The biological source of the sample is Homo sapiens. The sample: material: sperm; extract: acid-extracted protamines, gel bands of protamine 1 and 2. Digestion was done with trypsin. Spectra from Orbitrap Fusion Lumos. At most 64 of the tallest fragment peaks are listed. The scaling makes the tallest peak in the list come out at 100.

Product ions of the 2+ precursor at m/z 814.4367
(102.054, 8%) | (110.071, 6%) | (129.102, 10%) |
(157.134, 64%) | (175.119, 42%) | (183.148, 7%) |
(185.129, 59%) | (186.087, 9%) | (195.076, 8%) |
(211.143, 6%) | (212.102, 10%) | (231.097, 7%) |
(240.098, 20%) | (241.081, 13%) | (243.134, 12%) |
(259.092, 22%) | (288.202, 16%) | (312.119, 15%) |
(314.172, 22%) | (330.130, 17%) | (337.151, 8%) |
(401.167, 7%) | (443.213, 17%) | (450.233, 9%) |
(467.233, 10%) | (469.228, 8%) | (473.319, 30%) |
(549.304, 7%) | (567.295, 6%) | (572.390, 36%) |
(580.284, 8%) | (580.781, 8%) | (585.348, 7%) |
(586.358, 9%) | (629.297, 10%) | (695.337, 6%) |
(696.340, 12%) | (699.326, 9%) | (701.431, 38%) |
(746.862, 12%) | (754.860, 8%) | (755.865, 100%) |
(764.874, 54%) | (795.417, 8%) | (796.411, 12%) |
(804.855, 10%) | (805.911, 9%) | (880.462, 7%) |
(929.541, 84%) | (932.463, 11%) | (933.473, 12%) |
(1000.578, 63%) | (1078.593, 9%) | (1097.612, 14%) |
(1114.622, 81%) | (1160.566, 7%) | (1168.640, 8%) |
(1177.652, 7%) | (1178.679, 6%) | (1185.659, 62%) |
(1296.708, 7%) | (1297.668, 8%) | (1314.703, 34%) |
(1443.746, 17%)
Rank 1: ALEEANADLEVK[Carbamidomethyl]IR
Conf.: 90%
Modifications: carbamidomethylation on K12
Calculated mass: 1626.8577 Da
Precursor mass error: +0.7 ppm
Bond coverage: 11 of 13
Measured neutral mass: 1626.859 Da
Matched peaks: [(929.541, "y7"), (1114.622, "y9"), (157.134, "a2"), (1000.578, "y8"), (1185.659, "y10"), (185.129, "b2"), (175.119, "y1"), (701.431, "y5"), (572.390, "y4"), (1314.703, "y11"), (473.319, "y3"), (259.092, "int(EE)"), (314.172, "b3"), (443.213, "b4"), (1443.746, "y12"), (330.130, "int(EEA)"), (288.202, "y2"), (312.119, "int(EEA-H2O)"), (241.081, "int(EE-H2O)"), (243.134, "int(LE)"), (699.326, "b7"), (186.087, "int(AN)"), (102.054, "imm(E)"), (1168.640, "y10-NH3"), (1297.668, "y11-NH3"), (231.097, "int(EE-CO)"), (549.304, "y9-NH3^2")]